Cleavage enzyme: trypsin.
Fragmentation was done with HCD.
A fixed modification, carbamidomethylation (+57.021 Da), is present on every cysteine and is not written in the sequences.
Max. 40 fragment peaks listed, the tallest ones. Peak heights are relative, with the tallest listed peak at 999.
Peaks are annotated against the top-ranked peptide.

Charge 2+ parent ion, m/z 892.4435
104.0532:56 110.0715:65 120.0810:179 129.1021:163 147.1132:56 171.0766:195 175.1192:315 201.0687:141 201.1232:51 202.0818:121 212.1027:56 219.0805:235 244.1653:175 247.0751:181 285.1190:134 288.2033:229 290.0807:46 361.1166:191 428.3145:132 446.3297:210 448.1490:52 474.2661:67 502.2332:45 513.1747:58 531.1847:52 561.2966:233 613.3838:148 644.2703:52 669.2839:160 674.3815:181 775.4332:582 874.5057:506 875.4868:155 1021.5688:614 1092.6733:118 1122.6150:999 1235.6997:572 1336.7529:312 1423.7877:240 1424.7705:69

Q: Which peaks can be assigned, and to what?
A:
175.12,y1+ +R
288.20,y2+ +L
474.27,y4+ +GE
561.30,y5+ +S
674.38,y6+ +L
775.43,y7+ +T
874.51,y8+ +V
1021.57,y9+ +F
1122.62,y10+ +T
1235.70,y11+ +L
1336.75,y12+ +T
1423.79,y13+ +S
247.08,b2+ +N(deam)M
361.12,b3+ +N
448.15,b4+ +S
531.18,b5-H2O+
644.27,b6-H2O+
219.08,a2+
201.12,VT internal
202.08,NS internal
104.05,imm M
120.08,imm F

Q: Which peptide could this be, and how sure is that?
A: N(deam)MNSTLTFVTLSGELR
Probability: 90%
Other contenders: -

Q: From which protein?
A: Phenazine biosynthesis-like domain-containing protein (PBLD, P30039), residues 96 to 111.

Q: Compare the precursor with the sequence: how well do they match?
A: m/z calculated: 892.4484. Resulting error: -5.5 ppm.

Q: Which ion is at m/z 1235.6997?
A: You are looking at y11+ at m/z 1235.6997, which corresponds to the last 11 residues (LTFVTLSGELR), charge 1+.

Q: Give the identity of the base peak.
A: m/z 1122.6150: y10+, the last 10 residues (TFVTLSGELR), charge 1+.